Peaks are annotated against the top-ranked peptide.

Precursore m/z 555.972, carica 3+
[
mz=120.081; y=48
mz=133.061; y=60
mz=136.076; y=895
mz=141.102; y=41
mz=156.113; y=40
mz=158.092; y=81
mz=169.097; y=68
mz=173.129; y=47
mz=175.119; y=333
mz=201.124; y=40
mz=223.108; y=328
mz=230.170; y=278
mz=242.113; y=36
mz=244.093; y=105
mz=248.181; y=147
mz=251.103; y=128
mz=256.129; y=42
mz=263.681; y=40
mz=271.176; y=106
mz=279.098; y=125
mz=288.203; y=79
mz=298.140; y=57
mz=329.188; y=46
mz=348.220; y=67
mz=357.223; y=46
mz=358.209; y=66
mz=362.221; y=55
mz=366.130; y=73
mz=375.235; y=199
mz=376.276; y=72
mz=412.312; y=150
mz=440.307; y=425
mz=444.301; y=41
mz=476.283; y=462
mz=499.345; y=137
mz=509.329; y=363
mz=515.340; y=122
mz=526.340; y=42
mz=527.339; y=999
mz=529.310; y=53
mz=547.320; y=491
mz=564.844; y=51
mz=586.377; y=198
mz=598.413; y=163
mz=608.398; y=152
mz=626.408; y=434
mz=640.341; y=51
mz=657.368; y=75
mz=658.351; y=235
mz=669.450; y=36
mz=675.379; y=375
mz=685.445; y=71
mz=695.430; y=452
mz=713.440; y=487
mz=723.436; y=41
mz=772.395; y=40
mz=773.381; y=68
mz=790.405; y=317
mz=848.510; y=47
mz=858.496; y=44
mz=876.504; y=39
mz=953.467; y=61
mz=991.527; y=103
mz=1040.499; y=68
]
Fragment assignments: y1 +R (175.119); y2 +L (288.203); y3 +S (375.235); y4 +T (476.283); y5 +A (547.320); y6 +Q (675.379); y7 +D (790.405); y8 +Y (953.467); y9 +S (1040.499); b2 +[+229.1629]-PL (440.307); b3 +S (527.339); b4 +V (626.408); b5 +S (713.440); b6 +Y (876.504); b7 +D (991.527); y1-NH3 (158.092); y2-NH3 (271.176); y3-H2O (357.223); y3-NH3 (358.209); y5-H2O (529.310); y6-H2O (657.368); y6-NH3 (658.351); y6-H2O(2+) (329.188); y7-H2O (772.395); y7-NH3 (773.381); b3-H2O (509.329); b4-H2O (608.398); b5-H2O (695.430); b6-H2O (858.496); a2 (412.312); a3 (499.345); a4 (598.413); a5 (685.445); a6 (848.510); internal LS-CO (173.129); internal LS (201.124); internal SY-CO (223.108); internal DQ (244.093); internal SY (251.103); internal YD (279.098); internal SYD (366.130); imm(Y) (136.076); cleaved tag (230.170)
Interpretation: [+229.1629]-PLSVSYDQATSLR (almost certain)
Mods: a TMT 6/10/11-plex tag on the N-terminus
Share of listed intensity explained: 87%
Cleavages seen: 11 of 12
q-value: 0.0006
Protein: Carbonic anhydrase 2 (CA2, P00918)
Protein's organism: Homo sapiens
Order taken from the database: P1-L2

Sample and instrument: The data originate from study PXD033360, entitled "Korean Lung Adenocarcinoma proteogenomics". The sample is from Homo sapiens. Experimental condition: material: lung tissue; clinical group: never-smoker lung adenocarcinoma without EGFR or ALK alteration; extract: tryptic peptides, high-pH reversed-phase fraction, global proteome; fraction: 4. The protein sample was treated with trypsin for digestion. Tandem mass spectra were obtained on Q Exactive by means of HCD fragmentation.